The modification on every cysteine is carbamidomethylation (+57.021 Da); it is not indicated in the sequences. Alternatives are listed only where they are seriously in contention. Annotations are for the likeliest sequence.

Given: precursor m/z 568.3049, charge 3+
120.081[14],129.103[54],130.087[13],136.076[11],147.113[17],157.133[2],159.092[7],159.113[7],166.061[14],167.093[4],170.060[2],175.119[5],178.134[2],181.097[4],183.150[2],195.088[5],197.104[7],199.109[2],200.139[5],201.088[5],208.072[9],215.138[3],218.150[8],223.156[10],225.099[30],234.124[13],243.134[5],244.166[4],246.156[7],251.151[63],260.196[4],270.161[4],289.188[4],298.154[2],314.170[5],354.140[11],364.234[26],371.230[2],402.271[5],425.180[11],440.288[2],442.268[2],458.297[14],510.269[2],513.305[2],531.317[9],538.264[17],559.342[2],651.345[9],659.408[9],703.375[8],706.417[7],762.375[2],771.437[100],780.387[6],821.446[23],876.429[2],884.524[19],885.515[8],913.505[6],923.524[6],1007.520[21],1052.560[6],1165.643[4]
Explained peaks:
147.113	y1
218.150	y2
289.188	y3
402.271	y4
531.317	y5
659.408	y6
923.524	y8
1052.560	y9
1165.643	y10
225.099	b2
354.140	b3
425.180	b4
538.264	b5
651.345	b6
780.387	b7
129.103	y1-H2O
130.087	y1-NH3
200.139	y2-H2O
513.305	y5-H2O
762.375	b7-H2O
197.104	a2
510.269	a5
314.170	int. EAL
371.230	int. KEL
442.268	int. KELA
136.076	Imm-Y
Suggested sequence: SHEALLETYKELAAK
Est. probability: 99%
PTMs: none; Molecular formula: C76H123N19O25; Calculated mass: 1701.8938 Da; Explained intensity: 37%; Cleavages seen: 12 of 14; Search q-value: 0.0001

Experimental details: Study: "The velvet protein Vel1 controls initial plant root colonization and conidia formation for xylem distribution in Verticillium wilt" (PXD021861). Sample source (organism): Verticillium dahliae JR2. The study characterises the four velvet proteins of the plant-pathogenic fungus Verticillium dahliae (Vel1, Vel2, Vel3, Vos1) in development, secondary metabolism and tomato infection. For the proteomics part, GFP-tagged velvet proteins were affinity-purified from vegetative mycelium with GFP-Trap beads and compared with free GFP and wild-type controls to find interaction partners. Experimental condition: strain: JR2; material: mycelium; medium: potato dextrose medium; time: 72 h growth; extract: GFP-Trap affinity pull-down. Digestion enzyme: trypsin. The mass spectrometer was Q Exactive HF. Multiply charged fragments may be listed at their singly charged m/z, since the data were charge-deconvoluted.